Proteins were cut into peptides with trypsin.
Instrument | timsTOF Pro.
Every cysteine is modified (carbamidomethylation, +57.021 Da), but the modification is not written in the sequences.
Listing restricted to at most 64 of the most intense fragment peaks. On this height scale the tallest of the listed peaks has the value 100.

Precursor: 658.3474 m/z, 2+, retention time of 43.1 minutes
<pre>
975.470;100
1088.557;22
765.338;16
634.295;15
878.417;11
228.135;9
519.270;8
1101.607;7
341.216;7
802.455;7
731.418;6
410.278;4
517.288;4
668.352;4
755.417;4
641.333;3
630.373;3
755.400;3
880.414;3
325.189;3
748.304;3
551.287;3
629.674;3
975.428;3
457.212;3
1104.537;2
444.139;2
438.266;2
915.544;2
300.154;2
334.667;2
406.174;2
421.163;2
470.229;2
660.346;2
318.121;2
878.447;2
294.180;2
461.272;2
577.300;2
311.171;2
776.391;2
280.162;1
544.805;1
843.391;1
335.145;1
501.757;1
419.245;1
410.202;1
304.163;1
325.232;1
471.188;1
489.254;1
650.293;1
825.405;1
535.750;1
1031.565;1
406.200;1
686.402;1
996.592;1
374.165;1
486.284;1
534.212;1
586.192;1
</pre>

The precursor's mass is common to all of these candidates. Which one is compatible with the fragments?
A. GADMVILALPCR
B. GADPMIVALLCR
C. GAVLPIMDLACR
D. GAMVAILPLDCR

Candidate C. The counts of b and y ions that match are 1 for A, 2 for B, 10 for C and 1 for D.

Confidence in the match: confident
Fragment matches: 228.14 b3, 300.15 int DLA, 318.12 y2-NH3, 335.15 y2, 341.22 b4, 374.17 y6-H2O 2+, 438.27 b5, 457.21 int PIMD, 519.27 y4, 634.30 y5, 641.33 int PIMDLA, 748.30 y6-NH3, 765.34 y6, 878.42 y7, 975.47 y8, 1088.56 y9